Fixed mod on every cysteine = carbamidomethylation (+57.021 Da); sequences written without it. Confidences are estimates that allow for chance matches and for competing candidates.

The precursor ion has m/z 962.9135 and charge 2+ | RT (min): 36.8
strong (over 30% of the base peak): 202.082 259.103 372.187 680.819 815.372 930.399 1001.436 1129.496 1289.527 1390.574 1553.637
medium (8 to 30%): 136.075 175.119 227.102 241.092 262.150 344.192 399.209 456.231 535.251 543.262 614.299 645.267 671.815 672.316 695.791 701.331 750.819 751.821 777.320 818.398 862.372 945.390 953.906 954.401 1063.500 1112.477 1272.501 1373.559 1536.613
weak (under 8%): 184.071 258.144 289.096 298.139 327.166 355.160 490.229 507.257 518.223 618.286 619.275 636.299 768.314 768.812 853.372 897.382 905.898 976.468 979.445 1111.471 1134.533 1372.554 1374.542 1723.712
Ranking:
1) NSGLYTCQAN[+0.9840]NSASGHSR | 0.98
Modifications: deamidation on N10
Chemical formula: C75H117N27O31S
Theoretical neutral mass: 1923.8130 Da
Mass error: -0.3 ppm
Bonds covered: 17 of 17
Protein match: Cell adhesion molecule CEACAM5 (CEACAM5, P06731)
Position in protein: 471-488
Taxon: Homo sapiens
Precursor neutral mass: 1923.812 Da
Order taken from the database: none
Peak annotations:
immonium Y: 136.075
y1: 175.119
b2-H2O: 184.071
b2: 202.082
b3-H2O: 241.092
internal SGL: 258.144
b3: 259.103
y2: 262.150
internal CQ: 289.096
a4: 344.192
b4-NH3: 355.160
b4: 372.187
y3: 399.209
y4: 456.231
a5: 507.257
b5-NH3: 518.223
b5: 535.251
y5: 543.262
y6: 614.299
b6-H2O: 618.286
b6-NH3: 619.275
b6: 636.299
y12 2+: 645.267
y13 2+: 695.791
y7: 701.331
y14-H2O 2+: 768.314
y14-NH3 2+: 768.812
y14 2+: 777.320
y8: 815.372
y16-H2O 2+: 853.372
y16 2+: 862.372
y17-NH3 2+: 897.382
y17 2+: 905.898
y9: 930.399
prec-H2O 2+: 953.906
prec-NH3 2+: 954.401
y10: 1001.436
y11-NH3: 1112.477
y11: 1129.496
y12-NH3: 1272.501
y12: 1289.527
y13-H2O: 1372.554
y13: 1390.574
y14-NH3: 1536.613
y14: 1553.637

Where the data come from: The sample was sourced from Homo sapiens. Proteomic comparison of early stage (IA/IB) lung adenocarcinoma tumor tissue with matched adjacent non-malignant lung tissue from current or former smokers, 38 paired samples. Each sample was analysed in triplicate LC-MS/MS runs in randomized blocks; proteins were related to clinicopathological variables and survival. Sample details: material: lung tissue; clinical group: lung adenocarcinoma tumor; method: nanoLC-MS/MS, Q Exactive Plus, data-dependent, label-free. The proteins were cleaved with trypsin. MS/MS fragmentation: HCD.